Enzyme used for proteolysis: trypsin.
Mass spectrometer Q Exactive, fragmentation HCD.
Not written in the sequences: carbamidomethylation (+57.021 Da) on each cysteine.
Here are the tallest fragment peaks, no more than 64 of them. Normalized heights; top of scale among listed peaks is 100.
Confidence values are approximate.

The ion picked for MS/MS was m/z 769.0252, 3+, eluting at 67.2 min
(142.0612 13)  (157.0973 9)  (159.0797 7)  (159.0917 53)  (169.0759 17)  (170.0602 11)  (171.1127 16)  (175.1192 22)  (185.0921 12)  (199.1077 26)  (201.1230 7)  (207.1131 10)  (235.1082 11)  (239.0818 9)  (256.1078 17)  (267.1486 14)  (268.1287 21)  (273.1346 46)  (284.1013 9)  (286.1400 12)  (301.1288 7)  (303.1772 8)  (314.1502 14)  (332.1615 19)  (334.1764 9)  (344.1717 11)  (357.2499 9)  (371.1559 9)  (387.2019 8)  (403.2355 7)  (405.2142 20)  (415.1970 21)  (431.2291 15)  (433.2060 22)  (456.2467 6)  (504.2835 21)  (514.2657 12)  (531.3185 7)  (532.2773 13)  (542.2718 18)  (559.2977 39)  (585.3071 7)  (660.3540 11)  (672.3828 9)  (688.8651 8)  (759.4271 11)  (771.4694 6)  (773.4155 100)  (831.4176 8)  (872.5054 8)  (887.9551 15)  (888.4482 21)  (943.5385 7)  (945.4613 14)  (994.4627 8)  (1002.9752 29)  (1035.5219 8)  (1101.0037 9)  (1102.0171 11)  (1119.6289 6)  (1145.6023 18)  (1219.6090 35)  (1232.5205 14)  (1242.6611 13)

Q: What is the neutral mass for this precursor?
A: Multiplying (m/z − 1.00728) by 3 gives a neutral mass of 2304.054 Da.

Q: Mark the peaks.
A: 175.1192 [y1 +R], 559.2977 [y4 +PTW], 672.3828 [y5 +L], 888.4482 [y7 +DT], 1035.5219 [y8 +F], 1219.6090 [y10 +PS], 887.9551 [y15++], 945.4613 [y16++ +D], 1002.9752 [y17++ +D], 301.1288 [b2 +NW], 344.1717 [y2-NH3], 542.2718 [y4-NH3], 994.4627 [y17-NH3++], 284.1013 [b2-NH3], 273.1346 [a2], 157.0973 [int. PS-CO], 171.1127 [int. GI], 185.0921 [int. PS], 199.1077 [int. PT], 207.1131 [int. SF-CO], 235.1082 [int. SF], 286.1400 [int. DGI], 314.1502 [int. PSF-H2O], 332.1615 [int. PSF], 159.0917 [imm(W)]

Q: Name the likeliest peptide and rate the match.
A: {"NWDDNDGIRPSFDTLPTWR": "99%"}

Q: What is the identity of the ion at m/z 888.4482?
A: m/z 888.4482 = y7; the last 7 residues (DTLPTWR), charge 1+.